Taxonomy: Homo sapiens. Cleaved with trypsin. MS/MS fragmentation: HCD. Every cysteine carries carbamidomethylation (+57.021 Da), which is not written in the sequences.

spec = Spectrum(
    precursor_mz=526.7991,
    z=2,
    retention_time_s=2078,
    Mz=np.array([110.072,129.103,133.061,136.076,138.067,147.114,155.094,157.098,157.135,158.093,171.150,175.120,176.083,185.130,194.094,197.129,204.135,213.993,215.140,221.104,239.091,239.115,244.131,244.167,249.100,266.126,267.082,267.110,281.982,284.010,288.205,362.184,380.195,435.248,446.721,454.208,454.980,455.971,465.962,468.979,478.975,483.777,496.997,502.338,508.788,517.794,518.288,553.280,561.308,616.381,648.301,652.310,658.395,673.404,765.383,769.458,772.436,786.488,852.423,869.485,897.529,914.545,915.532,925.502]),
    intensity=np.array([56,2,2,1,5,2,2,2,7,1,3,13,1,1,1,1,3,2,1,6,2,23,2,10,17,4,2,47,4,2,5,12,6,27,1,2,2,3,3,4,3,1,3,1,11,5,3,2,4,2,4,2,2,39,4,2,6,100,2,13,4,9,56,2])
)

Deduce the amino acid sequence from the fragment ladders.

Given a precursor m/z of 526.7991 and a charge of 2+, the neutral mass equals 1051.584 Da.

y series, read from the C-terminus, starting from water plus a proton (19.018):
y1 175.120: +156.102 = R
y2 288.205: +113.085 = L/I
y4 502.338: +214.133 = a gap that fits L/I + T (order open)
y5 616.381: +114.043 = N
y6 673.404: +57.023 = G
y7 786.488: +113.084 = L/I
y8 915.532: +129.044 = a gap consistent with E
End of the y ladder to MH+: 137.06 = H

Reading from the N-terminal end, the b series starts at a proton (1.007):
b2 267.110: +266.103 = a gap that fits E + H (order open)
b3 380.195: +113.085 = L/I
b(n) 652.310: +272.115 = an unresolved gap
The gap from the last b ion to the whole peptide (MH+, less water) is 382.27, which corresponds to an unresolved gap

The complement of y 502.338 lies 101.05 from b 652.310: T
The complement of y 288.205 lies 113.08 from b 652.310: L/I

The steps fix H<129.044>LGNTLLR, where a mass stands for residues that they leave open. I and L are not distinguished.

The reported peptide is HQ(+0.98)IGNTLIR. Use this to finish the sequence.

129.044: Q(+0.98), 129.043 by calculation
Peptide mass: 1051.577 Da (calculated).

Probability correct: 99%
Peaks accounted for: 110.072 imm(H) | 158.093 y1-NH3 | 175.120 y1 | 197.129 int. TL-H2O | 215.140 int. TL | 239.115 a2 | 249.100 b2-H2O | 267.110 b2 | 288.205 y2 | 362.184 b3-H2O | 380.195 b3 | 502.338 y4 | 517.794 precursor-H2O^2+ | 518.288 precursor-NH3^2+ | 616.381 y5 | 652.310 b6 | 673.404 y6 | 769.458 y7-NH3 | 786.488 y7 | 897.529 y8-H2O | 915.532 y8